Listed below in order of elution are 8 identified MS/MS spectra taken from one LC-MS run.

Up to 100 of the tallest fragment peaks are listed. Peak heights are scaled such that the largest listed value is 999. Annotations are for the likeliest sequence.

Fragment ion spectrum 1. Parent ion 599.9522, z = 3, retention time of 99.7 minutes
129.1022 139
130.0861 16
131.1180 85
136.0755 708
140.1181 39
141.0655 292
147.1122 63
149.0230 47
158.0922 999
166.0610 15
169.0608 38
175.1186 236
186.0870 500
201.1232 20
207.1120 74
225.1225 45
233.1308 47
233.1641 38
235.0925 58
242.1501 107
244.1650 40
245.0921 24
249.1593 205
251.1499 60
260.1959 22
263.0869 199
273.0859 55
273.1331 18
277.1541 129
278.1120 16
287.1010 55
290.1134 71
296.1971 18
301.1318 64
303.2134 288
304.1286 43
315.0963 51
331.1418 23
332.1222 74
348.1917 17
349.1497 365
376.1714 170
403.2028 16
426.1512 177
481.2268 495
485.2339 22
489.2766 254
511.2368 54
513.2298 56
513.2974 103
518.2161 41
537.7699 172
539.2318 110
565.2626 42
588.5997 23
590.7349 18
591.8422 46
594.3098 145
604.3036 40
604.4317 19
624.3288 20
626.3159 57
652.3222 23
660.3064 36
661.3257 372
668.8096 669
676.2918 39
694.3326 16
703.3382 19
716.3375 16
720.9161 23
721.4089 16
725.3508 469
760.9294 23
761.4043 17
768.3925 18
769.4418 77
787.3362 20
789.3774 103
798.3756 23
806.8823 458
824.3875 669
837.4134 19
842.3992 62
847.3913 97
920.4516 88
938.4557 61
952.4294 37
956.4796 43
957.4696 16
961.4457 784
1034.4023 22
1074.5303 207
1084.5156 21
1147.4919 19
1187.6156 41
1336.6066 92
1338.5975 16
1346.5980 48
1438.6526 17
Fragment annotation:
158.0922  a2
961.4457  y8
136.0755  imm Y
668.8096  y11++
824.3875  y7
186.0870  b2
481.2268  y8++
725.3508  y12++
806.8823  y13++
661.3257  y6
349.1497  b3
303.2134  y2
489.2766  y4
175.1186  y1
1074.5303  y9
249.1593  int. YI-CO
263.0869  int. IC[+45.9877]
426.1512  int. YIC[+45.9877]
537.7699  y9++
376.1714  int. IC[+45.9877]L
594.3098  y10++
277.1541  int. YI
539.2318  int. YIC[+45.9877]L
1336.6066  y11
332.1222  b3-NH3
842.3992  y14++
251.1499  int. IH
235.0925  int. IC[+45.9877]-CO
513.2298  int. C[+45.9877]LIH
1187.6156  y10
604.3036  y5
169.0608  b2-NH3
798.3756  y13-NH3++
331.1418  b3-H2O
348.1917  int. AYI
Leading candidate: NAYIC[+45.9877]LIHYGDGEKR - 0.90

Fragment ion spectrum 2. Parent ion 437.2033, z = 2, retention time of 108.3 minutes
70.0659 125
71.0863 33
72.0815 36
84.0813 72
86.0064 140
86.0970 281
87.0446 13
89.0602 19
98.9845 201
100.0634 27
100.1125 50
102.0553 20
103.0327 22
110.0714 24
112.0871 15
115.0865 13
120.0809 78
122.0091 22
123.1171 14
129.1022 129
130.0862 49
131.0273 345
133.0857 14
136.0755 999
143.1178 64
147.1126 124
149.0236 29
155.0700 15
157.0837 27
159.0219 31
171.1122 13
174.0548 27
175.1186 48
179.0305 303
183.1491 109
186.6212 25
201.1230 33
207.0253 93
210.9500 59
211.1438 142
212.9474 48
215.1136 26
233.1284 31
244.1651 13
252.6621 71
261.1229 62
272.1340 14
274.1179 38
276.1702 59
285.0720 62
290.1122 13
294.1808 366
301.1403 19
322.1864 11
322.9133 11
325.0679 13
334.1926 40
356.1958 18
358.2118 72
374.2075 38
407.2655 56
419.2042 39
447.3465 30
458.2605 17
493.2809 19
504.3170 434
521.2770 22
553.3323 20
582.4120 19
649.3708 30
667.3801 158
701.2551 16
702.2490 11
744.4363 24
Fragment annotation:
136.0755  imm Y
504.3170  y4
294.1808  y2
179.0305  a2
86.0970  imm L/I
667.3801  y5
211.1438  int. PI
129.1022  y1-H2O
70.0659  imm P
147.1126  y1
183.1491  int. PI-CO
207.0253  b2
120.0809  imm F
84.0813  imm K-NH3
358.2118  int. PIF
252.6621  y4++
261.1229  int. YP
276.1702  y2-H2O
407.2655  y3
130.0862  y1-NH3
334.1926  y5++
374.2075  int. YPI
233.1284  int. YP-CO
521.2770  int. YPIF
Leading candidate: GC[+45.9877]YPIFK - 0.90

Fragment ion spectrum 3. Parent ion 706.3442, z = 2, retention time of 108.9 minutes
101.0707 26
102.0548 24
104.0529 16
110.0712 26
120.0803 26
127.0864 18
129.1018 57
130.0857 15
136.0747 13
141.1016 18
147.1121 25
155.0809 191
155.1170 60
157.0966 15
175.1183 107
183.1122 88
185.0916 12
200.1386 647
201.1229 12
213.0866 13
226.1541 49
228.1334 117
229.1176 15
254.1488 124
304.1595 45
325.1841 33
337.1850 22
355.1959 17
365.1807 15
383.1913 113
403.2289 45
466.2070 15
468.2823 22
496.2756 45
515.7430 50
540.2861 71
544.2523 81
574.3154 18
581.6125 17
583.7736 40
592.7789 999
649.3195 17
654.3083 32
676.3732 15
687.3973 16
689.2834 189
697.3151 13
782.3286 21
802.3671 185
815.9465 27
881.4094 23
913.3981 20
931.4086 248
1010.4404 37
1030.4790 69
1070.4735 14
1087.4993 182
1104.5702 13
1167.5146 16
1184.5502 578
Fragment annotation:
592.7789  y10++
200.1386  a2
1184.5502  y10
931.4086  y7
155.0809  int. PG
689.2834  y5
802.3671  y6
1087.4993  y9
254.1488  int. PGV
228.1334  b2
383.1913  int. PGVE
175.1183  y1
544.2523  y9++
540.2861  y4
1030.4790  y8
129.1018  int. GV-CO
515.7430  y8++
496.2756  int. PGVEL
304.1595  y2
403.2289  y3
583.7736  y10-H2O++
325.1841  b3
110.0712  imm H
102.0548  imm E
913.3981  y7-H2O
127.0864  int. PG-CO
649.3195  y11++
1167.5146  y10-NH3
229.1176  int. VE
365.1807  b4-NH3
157.0966  int. GV
466.2070  y7++
1070.4735  y9-NH3
201.1229  int. VE-CO
Leading candidate: NLPGVELC[+45.9877]HVER - 0.90

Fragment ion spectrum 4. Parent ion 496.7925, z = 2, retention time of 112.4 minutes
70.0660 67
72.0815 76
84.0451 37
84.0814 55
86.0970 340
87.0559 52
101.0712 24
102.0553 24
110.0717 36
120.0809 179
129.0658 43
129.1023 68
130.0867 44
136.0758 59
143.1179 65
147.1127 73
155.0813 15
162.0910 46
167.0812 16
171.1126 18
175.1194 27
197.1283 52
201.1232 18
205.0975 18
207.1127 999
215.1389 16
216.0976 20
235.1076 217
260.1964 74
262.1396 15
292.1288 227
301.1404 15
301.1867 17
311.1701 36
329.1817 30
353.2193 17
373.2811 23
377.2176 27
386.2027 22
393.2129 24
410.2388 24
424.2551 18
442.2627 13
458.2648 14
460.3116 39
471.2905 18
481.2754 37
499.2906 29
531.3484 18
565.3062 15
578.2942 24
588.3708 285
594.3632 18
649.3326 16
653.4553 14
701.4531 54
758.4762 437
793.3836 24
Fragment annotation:
207.1127  a2
758.4762  y8
86.0970  imm L/I
588.3708  y6
292.1288  b3
235.1076  b2
120.0809  imm F
260.1964  y2
147.1127  y1
129.1023  y1-H2O
143.1179  int. GI-CO
84.0814  imm K-NH3
701.4531  y7
130.0867  y1-NH3
129.0658  int. GA
460.3116  y4
329.1817  int. IGAS
101.0712  int. GA-CO
373.2811  y3
216.0976  int. GAS
171.1126  int. GI
201.1232  int. SI
531.3484  y5
205.0975  int. FG
Leading candidate: SFGIGASILK - 0.99

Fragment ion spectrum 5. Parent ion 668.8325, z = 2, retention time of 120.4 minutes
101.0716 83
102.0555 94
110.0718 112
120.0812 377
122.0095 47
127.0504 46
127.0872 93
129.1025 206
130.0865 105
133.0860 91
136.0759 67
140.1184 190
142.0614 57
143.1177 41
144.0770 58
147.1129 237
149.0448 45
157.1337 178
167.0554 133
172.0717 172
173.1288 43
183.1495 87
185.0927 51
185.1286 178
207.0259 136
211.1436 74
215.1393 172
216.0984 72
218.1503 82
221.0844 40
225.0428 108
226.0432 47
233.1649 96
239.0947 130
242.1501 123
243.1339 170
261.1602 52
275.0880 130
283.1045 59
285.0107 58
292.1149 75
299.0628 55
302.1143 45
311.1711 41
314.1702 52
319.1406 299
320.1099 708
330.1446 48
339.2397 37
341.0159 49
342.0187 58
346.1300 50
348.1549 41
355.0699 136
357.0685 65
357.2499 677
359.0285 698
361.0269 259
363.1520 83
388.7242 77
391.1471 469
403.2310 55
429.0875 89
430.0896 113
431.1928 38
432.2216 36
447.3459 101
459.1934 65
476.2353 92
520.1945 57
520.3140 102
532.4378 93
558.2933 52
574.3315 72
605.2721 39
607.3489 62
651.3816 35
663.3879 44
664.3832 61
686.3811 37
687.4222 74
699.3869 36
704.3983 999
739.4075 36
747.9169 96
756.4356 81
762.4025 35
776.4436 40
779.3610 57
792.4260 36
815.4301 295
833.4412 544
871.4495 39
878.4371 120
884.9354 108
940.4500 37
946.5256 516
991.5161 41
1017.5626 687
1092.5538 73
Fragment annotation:
704.3983  y6
320.1099  b3
1017.5626  y9
357.2499  y3
833.4412  y7
946.5256  y8
391.1471  b4
815.4301  y7-H2O
147.1129  y1
129.1025  y1-H2O
185.1286  int. IA
157.1337  int. IA-CO
215.1393  int. IE-CO
243.1339  int. IE
207.0259  b2
242.1501  int. GIA
130.0865  y1-NH3
520.3140  y4
102.0555  imm E
183.1495  int. PI-CO
363.1520  a4
292.1149  a3
211.1436  int. PI
136.0759  imm Y
607.3489  y5
558.2933  int. PSYPI
314.1702  int. AIE
185.0927  int. PS
330.1446  int. PSY-H2O
122.0095  a1
348.1549  int. PSY
686.3811  y6-H2O
339.2397  y3-H2O
Leading candidate: C[+45.9877]GIAIEPSYPIK - 0.90

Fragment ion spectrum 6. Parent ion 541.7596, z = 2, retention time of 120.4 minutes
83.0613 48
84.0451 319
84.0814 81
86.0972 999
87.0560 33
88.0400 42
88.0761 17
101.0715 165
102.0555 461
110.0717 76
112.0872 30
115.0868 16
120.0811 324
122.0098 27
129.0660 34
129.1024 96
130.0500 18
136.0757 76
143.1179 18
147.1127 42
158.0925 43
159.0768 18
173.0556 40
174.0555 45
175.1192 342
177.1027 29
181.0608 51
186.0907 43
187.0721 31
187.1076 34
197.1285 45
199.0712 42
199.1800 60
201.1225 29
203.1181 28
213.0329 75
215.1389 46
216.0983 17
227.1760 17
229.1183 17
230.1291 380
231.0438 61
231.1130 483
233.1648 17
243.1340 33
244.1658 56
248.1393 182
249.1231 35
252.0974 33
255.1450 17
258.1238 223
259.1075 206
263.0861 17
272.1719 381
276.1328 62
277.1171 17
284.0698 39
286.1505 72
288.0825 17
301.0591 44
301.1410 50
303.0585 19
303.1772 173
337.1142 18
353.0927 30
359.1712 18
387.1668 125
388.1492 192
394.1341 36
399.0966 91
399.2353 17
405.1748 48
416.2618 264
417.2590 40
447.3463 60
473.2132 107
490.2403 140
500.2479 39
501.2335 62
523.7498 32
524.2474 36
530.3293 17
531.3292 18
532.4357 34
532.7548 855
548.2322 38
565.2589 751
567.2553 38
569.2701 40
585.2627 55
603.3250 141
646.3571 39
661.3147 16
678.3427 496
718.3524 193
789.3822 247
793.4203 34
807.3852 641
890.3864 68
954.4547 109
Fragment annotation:
86.0972  imm L/I
532.7548  p-H2O++
565.2589  y4
807.3852  y6
678.3427  y5
102.0555  imm E
175.1192  y1
120.0811  imm F
84.0451  imm E-H2O
416.2618  y3
789.3822  y6-H2O
258.1238  b2-H2O
259.1075  b2-NH3
388.1492  b3-NH3
248.1393  a2
303.1772  y2
101.0715  a1
387.1668  b3-H2O
954.4547  y7
286.1505  y2-NH3
890.3864  b7-H2O
276.1328  b2
501.2335  b4-NH3
405.1748  b3
215.1389  int. EL-CO
158.0925  y1-NH3
500.2479  b4-H2O
548.2322  y4-NH3
249.1231  int. FE-CO
243.1340  int. EL
112.0872  imm R-NH3
399.2353  y3-NH3
277.1171  int. FE
263.0861  int. LC[+45.9877]
661.3147  y5-NH3
Leading candidate: QFELC[+45.9877]LQR - 0.90

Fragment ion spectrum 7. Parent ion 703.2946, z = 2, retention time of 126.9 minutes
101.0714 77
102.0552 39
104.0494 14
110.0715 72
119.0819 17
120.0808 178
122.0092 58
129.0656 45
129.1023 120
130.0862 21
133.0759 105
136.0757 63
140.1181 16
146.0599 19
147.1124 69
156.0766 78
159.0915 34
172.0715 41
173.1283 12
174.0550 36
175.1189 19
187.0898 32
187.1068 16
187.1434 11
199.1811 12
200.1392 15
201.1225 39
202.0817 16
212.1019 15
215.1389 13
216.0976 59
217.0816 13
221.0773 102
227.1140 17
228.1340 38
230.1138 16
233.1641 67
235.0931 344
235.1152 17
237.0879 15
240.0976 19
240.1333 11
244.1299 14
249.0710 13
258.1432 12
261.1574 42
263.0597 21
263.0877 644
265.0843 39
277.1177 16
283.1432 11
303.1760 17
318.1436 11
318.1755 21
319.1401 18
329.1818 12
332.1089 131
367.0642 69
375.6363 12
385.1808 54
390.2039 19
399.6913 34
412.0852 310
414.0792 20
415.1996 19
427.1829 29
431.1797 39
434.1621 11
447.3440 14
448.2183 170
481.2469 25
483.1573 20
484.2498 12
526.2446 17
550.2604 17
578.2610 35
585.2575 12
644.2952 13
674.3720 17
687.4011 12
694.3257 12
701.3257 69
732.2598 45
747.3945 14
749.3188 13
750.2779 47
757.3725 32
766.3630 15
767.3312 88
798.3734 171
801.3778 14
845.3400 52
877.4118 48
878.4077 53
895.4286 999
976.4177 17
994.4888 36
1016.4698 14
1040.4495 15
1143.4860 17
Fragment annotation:
895.4286  y8
263.0877  b2
235.0931  a2
412.0852  b3
798.3734  y7
448.2183  y8++
129.1023  y1-H2O
221.0773  int. C[+45.9877]V-CO
701.3257  y6
147.1124  y1
136.0757  imm Y
122.0092  a1
878.4077  y8-NH3
261.1574  y2
172.0715  int. GN
994.4888  y9
578.2610  int. PPGYY
399.6913  y7++
481.2469  y4
130.0862  y1-NH3
318.1755  y3
415.1996  int. PPGY
1143.4860  y10
244.1299  y2-NH3
644.2952  y5
249.0710  int. C[+45.9877]V
318.1436  int. PGY
Leading candidate: C[+45.9877]LC[+45.9877]VPPGYYGNK - 0.90

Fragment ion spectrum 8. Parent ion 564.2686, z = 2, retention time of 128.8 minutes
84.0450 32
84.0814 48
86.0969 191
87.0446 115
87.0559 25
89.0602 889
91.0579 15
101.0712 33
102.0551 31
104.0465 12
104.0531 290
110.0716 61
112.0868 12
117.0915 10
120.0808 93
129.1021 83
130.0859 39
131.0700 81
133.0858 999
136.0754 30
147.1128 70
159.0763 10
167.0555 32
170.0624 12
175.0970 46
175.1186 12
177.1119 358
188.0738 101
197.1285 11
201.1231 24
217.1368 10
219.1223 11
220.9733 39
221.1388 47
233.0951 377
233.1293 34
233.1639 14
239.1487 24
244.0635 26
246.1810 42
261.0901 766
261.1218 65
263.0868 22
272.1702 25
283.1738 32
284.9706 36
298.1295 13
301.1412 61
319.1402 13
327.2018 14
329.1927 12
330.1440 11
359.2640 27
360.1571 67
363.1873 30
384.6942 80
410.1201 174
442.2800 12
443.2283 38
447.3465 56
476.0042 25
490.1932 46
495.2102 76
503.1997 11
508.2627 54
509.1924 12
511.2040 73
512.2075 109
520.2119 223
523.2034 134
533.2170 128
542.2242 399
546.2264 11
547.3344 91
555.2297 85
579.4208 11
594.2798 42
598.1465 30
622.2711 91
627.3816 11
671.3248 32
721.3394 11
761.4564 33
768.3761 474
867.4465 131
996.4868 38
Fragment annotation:
261.0901  b2
768.3761  y6
233.0951  a2
104.0531  imm M
86.0969  imm L/I
410.1201  int. PYC[+45.9877]
523.2034  int. PYC[+45.9877]I
867.4465  y7
622.2711  int. PYC[+45.9877]IV
129.1021  y1-H2O
384.6942  y6++
147.1128  y1
360.1571  b3
508.2627  y4
84.0814  imm K-NH3
246.1810  y2
130.0859  y1-NH3
996.4868  y8
84.0450  imm E-H2O
671.3248  y5
102.0551  imm E
136.0754  imm Y
359.2640  y3
Leading candidate: MEVPYC[+45.9877]IVK - 0.90

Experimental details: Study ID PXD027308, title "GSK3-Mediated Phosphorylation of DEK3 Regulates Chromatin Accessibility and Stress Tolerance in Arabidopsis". Source organism: Arabidopsis thaliana. Sample details: material: seedling nuclei; time: 10 days old; genotype: DEK3 T313A-GFP (phospho-null); treatment: GFP immunoprecipitation; extract: anti-GFP pull-down of cross-linked nuclear extract. Proteins were subjected to digestion with trypsin. MS instrument: Q Exactive | fragmentation: HCD.